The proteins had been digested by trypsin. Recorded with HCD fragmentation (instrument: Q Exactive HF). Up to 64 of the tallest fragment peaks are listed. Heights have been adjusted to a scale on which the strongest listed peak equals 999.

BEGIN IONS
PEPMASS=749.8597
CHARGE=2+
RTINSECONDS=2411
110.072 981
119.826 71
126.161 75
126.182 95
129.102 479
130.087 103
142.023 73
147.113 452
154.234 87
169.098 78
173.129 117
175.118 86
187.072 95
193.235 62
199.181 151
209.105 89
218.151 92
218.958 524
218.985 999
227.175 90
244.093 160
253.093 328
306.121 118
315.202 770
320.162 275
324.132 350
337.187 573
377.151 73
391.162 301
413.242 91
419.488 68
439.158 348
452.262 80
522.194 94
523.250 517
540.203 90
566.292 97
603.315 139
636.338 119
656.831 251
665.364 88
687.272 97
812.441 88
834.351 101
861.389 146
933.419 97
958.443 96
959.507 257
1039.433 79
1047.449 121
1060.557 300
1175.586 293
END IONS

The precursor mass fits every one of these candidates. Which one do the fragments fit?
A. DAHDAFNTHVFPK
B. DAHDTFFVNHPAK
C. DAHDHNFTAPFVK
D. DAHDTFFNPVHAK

The answer is B. Matches (b and y ions) = 7 for A, 18 for B, 7 for C and 14 for D.

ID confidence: near certain, 99%
Peaks accounted for: 110.07 (immonium H) | 129.10 (y1-H2O) | 130.09 (y1-NH3) | 147.11 (y1) | 169.10 (int PA) | 187.07 (b2) | 209.11 (int AH) | 218.15 (y2) | 253.09 (int HD) | 306.12 (b3-H2O) | 315.20 (y3) | 324.13 (b3) | 439.16 (b4) | 452.26 (y4) | 522.19 (b5-H2O) | 540.20 (b5) | 656.83 (y11^2) | 665.36 (y6) | 687.27 (b6) | 812.44 (y7) | 834.35 (b7) | 933.42 (b8) | 959.51 (y8) | 1047.45 (b9) | 1060.56 (y9) | 1175.59 (y10)